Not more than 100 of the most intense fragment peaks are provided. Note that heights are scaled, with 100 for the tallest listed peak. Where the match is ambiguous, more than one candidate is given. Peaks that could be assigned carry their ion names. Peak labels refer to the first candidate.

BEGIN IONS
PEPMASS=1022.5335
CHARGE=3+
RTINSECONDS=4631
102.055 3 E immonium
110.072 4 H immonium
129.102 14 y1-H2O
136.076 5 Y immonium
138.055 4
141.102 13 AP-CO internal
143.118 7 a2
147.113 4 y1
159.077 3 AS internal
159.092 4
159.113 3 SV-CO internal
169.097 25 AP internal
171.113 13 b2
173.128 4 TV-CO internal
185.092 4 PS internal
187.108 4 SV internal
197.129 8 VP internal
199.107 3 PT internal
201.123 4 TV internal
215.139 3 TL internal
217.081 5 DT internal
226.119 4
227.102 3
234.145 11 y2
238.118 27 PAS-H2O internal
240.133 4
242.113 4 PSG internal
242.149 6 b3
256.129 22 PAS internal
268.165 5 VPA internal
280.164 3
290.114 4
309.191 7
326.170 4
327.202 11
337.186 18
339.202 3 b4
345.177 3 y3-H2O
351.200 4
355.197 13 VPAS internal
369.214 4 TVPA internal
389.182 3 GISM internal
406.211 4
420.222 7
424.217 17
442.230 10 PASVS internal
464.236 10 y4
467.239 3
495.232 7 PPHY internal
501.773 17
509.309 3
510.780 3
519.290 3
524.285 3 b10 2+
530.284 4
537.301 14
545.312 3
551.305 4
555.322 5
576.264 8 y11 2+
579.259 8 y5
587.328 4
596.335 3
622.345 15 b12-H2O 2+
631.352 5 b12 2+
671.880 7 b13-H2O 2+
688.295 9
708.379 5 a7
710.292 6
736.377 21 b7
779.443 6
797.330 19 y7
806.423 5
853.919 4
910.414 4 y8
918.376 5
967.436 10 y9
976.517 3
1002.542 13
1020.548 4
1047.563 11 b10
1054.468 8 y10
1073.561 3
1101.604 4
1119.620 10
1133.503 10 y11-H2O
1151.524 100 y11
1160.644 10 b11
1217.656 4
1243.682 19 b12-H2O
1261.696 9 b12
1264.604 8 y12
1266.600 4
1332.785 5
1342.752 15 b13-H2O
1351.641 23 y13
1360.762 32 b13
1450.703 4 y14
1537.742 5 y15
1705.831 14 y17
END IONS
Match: GLAPPHYPTLLTVPASVSLPSGISMDTESK (almost certain, 99%)
PTMs: none
Formula: C137H221N33O44S
Calculated mass: 3064.5791 Da
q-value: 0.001
Source protein: Zinc finger protein 384 (ZNF384, Q8TF68)
Location: 43-72
Measured neutral mass: 3064.579 Da
Specificity: one end was not made by the enzyme

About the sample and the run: The analysed material came from Homo sapiens. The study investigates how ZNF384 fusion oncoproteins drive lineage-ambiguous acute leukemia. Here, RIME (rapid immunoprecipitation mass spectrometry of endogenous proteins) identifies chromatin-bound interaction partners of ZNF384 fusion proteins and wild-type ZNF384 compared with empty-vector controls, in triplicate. The enzyme used for digestion was trypsin. Measured on Q Exactive (HCD).